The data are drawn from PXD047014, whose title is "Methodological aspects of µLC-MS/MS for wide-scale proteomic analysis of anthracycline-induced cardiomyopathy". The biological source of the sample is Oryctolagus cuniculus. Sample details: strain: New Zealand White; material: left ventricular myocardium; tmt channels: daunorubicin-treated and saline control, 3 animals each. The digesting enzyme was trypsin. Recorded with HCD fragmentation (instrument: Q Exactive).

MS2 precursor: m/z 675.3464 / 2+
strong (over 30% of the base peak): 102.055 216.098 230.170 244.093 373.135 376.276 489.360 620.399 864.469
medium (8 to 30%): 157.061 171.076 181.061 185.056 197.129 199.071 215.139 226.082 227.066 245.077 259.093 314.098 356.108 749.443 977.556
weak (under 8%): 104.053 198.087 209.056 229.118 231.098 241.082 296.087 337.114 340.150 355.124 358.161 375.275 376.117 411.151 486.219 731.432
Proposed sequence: NEEIDEMIK(tmt) - 0.99
Mods: a TMT 6/10/11-plex tag on K9 | Chemical formula: C54[13C]4H97N12[15N]O21S | Calculated monoisotopic mass: 1348.6747 Da | Explained intensity: 85% | Residues the ladder does not order: N1-E2
Ions assigned:
244.093  b2
376.276  y1
373.135  b3
102.055  imm(E)
216.098  a2
489.360  y2
864.469  y5
620.399  y3
230.170  tag ion
245.077  DE internal
749.443  y4
226.082  b2-H2O
356.108  b3-NH3
227.066  b2-NH3
977.556  y6
259.093  EE internal
358.161  EID internal
229.118  ID internal
376.117  DEM internal
731.432  y4-H2O
355.124  b3-H2O
231.098  EE-CO internal
104.053  imm(M)
340.150  EID-H2O internal
486.219  b4
241.082  EE-H2O internal